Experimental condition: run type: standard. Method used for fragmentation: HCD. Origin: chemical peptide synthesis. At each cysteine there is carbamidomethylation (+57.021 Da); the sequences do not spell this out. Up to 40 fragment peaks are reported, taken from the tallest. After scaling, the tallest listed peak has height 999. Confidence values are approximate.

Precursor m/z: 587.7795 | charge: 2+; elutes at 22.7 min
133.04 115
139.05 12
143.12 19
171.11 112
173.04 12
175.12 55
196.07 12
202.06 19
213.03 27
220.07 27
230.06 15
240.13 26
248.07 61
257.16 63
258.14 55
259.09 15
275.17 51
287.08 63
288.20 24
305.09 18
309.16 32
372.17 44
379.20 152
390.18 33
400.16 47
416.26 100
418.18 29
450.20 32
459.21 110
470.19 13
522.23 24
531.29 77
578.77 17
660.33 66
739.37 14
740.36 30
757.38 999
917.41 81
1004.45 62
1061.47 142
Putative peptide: LGSCPEDQLR, probability 99%
Intensity explained: 90%
Backbone bonds with an ion: 9 of 9
Observed mass: 1173.544 Da
Peak identities: 175.12 [y1] | 288.20 [y2] | 416.26 [y3] | 531.29 [y4] | 660.33 [y5] | 757.38 [y6] | 379.20 [y6++] | 917.41 [y7] | 459.21 [y7++] | 1004.45 [y8] | 1061.47 [y9] | 171.11 [b2] | 258.14 [b3] | 418.18 [b4] | 739.37 [y6-H2O] | 740.36 [y6-NH3] | 450.20 [y7-H2O++] | 522.23 [y9-H2O++] | 240.13 [b3-H2O] | 400.16 [b4-H2O] | 143.12 [a2] | 390.18 [a4] | 578.77 [p-H2O++] | 220.07 [int. SC-CO] | 230.06 [int. SC-H2O] | 248.07 [int. SC] | 287.08 [int. GSC-H2O] | 305.09 [int. GSC] | 470.19 [int. PEDQ] | 133.04 [imm C(cam)]